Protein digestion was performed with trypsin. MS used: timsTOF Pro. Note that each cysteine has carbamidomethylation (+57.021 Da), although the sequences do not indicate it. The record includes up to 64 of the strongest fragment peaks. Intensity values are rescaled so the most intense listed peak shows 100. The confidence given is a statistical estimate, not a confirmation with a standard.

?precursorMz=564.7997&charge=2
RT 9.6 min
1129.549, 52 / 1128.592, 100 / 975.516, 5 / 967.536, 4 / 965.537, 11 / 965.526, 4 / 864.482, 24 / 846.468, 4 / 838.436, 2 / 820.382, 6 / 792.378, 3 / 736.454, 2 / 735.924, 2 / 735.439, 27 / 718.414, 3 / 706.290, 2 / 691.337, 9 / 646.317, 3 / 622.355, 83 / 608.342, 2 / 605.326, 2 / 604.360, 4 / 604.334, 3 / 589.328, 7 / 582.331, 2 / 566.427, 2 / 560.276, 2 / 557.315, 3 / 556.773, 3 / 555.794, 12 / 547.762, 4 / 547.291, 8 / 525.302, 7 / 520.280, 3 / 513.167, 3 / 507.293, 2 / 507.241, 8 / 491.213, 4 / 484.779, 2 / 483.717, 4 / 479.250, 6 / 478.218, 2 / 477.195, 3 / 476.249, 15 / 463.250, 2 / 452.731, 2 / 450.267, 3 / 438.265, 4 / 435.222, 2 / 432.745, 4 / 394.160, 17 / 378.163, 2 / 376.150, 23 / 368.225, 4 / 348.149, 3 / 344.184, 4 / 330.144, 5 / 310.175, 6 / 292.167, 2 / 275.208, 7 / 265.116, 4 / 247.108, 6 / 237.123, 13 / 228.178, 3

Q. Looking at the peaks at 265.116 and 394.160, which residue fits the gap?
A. A difference of 129.044 is observed; it matches glutamate (E), residue mass 129.043.

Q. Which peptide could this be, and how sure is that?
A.
1. YTELPSYKK, probability 99%

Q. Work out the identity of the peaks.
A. [(275.208, "y2"), (438.265, "y3"), (525.302, "y4"), (622.355, "y5"), (735.439, "y6"), (368.225, "y6^2"), (864.482, "y7"), (432.745, "y7^2"), (965.526, "y8"), (265.116, "b2"), (394.160, "b3"), (507.241, "b4"), (691.337, "b6"), (507.293, "y4-H2O"), (605.326, "y5-NH3"), (718.414, "y6-NH3"), (846.468, "y7-H2O"), (247.108, "b2-H2O"), (376.150, "b3-H2O"), (237.123, "a2"), (479.250, "a4"), (555.794, "precursor-H2O^2"), (1128.592, "precursor"), (292.167, "internal YK"), (344.184, "internal TEL"), (476.249, "internal PSYK")]

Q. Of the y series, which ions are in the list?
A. y2, y3, y4, y5, y6, y7 and y8.